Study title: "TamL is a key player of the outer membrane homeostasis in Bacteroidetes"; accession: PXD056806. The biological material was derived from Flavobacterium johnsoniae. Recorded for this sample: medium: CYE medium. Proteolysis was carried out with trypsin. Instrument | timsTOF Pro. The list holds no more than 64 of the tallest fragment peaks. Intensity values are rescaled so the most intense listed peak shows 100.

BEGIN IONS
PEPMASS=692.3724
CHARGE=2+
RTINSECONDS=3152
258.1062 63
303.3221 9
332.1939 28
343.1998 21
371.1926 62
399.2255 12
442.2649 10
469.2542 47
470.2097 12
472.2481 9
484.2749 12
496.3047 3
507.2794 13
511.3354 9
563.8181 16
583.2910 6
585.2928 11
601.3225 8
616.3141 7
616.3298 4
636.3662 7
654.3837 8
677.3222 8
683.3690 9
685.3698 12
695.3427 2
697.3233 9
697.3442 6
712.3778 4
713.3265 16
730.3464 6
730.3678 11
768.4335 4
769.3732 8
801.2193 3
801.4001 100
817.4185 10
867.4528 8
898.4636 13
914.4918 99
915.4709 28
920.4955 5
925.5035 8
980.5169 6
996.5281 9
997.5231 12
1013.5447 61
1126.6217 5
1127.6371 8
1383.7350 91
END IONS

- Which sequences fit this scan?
  DAAIVLANFHNAK
Certainty: 99%

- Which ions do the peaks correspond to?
  y3 = 332.1939 | y4 = 469.2542 | y5 = 616.3141 | y6 = 730.3678 | y7 = 801.4001 | y8 = 914.4918 | y9 = 1013.5447 | y9^2 = 507.2794 | y10 = 1126.6217 | y10^2 = 563.8181 | b3 = 258.1062 | b4 = 371.1926 | b7 = 654.3837 | b8 = 768.4335 | y6-NH3 = 713.3265 | y9-NH3 = 996.5281 | b7-H2O = 636.3662 | b9-NH3 = 898.4636 | a4 = 343.1998 | prec-H2O^2 = 683.3690 | prec = 1383.7350 | y9-NH3 M+1 = 997.5231

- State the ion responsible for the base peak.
  m/z 801.4001 is due to y7, that is, the last 7 residues (ANFHNAK), charge 1+.